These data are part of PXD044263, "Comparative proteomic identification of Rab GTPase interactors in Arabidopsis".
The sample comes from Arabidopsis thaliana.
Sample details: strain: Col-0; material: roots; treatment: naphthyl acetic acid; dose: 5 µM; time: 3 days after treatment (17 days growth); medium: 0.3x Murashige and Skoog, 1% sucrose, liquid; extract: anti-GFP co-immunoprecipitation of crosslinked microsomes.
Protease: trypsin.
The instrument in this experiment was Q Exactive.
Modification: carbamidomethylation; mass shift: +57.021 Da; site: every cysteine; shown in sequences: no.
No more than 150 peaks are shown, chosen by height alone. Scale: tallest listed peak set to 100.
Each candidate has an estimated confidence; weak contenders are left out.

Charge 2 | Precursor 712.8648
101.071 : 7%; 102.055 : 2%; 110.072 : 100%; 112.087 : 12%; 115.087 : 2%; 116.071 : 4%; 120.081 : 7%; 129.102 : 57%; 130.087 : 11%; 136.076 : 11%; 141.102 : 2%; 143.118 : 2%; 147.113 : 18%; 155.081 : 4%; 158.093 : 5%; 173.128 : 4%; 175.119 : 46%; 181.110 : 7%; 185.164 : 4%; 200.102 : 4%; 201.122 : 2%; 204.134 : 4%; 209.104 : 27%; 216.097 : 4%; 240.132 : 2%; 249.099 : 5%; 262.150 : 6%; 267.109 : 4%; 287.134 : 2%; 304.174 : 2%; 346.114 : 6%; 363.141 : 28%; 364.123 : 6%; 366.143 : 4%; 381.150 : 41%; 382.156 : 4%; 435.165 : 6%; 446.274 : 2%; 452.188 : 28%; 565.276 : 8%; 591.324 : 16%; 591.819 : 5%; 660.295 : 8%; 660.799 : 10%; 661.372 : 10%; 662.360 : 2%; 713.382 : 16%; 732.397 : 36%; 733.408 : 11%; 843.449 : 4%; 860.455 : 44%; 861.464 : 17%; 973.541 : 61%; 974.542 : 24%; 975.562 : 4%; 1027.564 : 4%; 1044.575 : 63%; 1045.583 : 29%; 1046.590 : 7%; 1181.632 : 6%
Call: NEHALQASQALSR (prob. 0.99)
PTMs: none; Molecular formula: C58H97N21O21; Calculated mass: 1423.7168 Da; Share of listed intensity explained: 76%; Backbone bonds with an ion: 8 of 12; Neutral mass: 1423.715 Da; Residues whose order the peaks leave open: N1-E2, A7-Q9, A10-L11
Identified fragments: 175.119 -> y1, 262.150 -> y2, 446.274 -> y4, 732.397 -> y7, 860.455 -> y8, 973.541 -> y9, 1044.575 -> y10, 1181.632 -> y11, 591.324 -> y11++, 381.150 -> b3, 452.188 -> b4, 565.276 -> b5, 158.093 -> y1-NH3, 1027.564 -> y10-NH3, 363.141 -> b3-H2O, 364.123 -> b3-NH3, 435.165 -> b4-NH3, 216.097 -> a2, 173.128 -> internal-LS-CO, 181.110 -> internal-HA-CO, 200.102 -> internal-QA, 201.122 -> internal-LS, 209.104 -> internal-HA, 249.099 -> internal-EH-H2O, 267.109 -> internal-EH, 287.134 -> internal-QAS, 101.071 -> imm Q, 102.055 -> imm E, 110.072 -> imm H, 112.087 -> imm R-NH3, 382.156 -> b3 isotope, 861.464 -> y8 isotope, 974.542 -> y9 isotope, 1045.583 -> y10 isotope, 1046.590 -> y10 2nd isotope